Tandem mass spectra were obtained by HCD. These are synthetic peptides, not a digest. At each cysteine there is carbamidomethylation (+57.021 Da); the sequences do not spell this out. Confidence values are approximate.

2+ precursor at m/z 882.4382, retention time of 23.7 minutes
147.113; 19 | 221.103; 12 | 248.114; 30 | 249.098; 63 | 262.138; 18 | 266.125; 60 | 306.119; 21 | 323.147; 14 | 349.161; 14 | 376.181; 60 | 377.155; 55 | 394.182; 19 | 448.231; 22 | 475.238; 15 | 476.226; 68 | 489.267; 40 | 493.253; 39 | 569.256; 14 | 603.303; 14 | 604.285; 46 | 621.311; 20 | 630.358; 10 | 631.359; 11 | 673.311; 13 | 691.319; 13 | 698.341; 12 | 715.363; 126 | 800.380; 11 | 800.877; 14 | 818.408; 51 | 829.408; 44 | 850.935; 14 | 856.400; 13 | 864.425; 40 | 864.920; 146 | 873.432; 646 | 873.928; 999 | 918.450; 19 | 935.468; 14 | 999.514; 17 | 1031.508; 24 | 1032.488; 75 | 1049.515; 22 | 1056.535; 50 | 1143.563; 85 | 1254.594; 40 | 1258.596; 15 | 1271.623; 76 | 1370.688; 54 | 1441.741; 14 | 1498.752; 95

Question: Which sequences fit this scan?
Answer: QHGAVQSGGLNPELNDK
Conf.: secure
Next best: none close

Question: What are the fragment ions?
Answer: y1 (147.11) | b2-H2O (248.11) | b2-NH3 (249.10) | y2 (262.14) | b2 (266.13) | b3-NH3 (306.12) | b3 (323.15) | y3 (376.18) | b4-NH3 (377.16) | b4 (394.18) | b5-H2O (475.24) | b5-NH3 (476.23) | y4 (489.27) | b5 (493.25) | int PELND (569.26) | b6-H2O (603.30) | b6-NH3 (604.29) | b6 (621.31) | b7-NH3 (691.32) | y6-NH3 (698.34) | y6 (715.36) | b16-H2O^2 (800.38) | b16-NH3^2 (800.88) | y16^2 (818.41) | y7 (829.41) | p-H2O^2 (873.43) | p-NH3^2 (873.93) | b10-NH3 (918.45) | b10 (935.47) | y9 (999.51) | b11-H2O (1031.51) | b11-NH3 (1032.49) | b11 (1049.52) | y10 (1056.54) | y11 (1143.56) | y12-NH3 (1254.59) | y12 (1271.62) | y13 (1370.69) | y14 (1441.74) | y15 (1498.75)